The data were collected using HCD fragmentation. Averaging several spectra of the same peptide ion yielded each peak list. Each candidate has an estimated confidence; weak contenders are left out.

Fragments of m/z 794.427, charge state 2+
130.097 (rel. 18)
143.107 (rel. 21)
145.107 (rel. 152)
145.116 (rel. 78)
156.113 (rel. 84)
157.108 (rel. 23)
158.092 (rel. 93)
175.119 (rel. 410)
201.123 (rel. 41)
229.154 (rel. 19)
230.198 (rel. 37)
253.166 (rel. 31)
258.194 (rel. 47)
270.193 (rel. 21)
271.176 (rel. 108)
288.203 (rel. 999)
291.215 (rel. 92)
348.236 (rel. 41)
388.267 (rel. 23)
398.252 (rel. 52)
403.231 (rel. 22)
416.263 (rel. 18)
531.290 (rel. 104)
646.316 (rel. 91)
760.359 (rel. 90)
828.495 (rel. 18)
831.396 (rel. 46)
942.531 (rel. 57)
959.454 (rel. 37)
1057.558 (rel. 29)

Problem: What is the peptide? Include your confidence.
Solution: (itraq4)-LGTDDNAQLLDIR
Assignment confidence: 99%

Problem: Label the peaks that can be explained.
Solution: 145.107 = intact tag, 157.108 = y1-H2O, 158.092 = y1-NH3, 175.119 = y1, 230.198 = a1, 258.194 = b1, 270.193 = y2-H2O, 271.176 = y2-NH3, 288.203 = y2, 388.267 = a3, 398.252 = b3-H2O, 403.231 = y3, 416.263 = b3, 531.290 = b4, 646.316 = b5, 760.359 = b6, 828.495 = y7, 831.396 = b7, 942.531 = y8, 959.454 = b8, 1057.558 = y9

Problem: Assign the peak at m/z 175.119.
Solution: For m/z 175.119, the assignment is y1: the last residue (R), charge 1+.

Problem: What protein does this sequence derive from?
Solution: Rhodanese-like domain-containing protein 4, chloroplastic (STR4, Q9M158), residues 142 to 154.

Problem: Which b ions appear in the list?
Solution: b1, b3, b4, b5, b6, b7 and b8.

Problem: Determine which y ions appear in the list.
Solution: y1, y2, y3, y7, y8 and y9.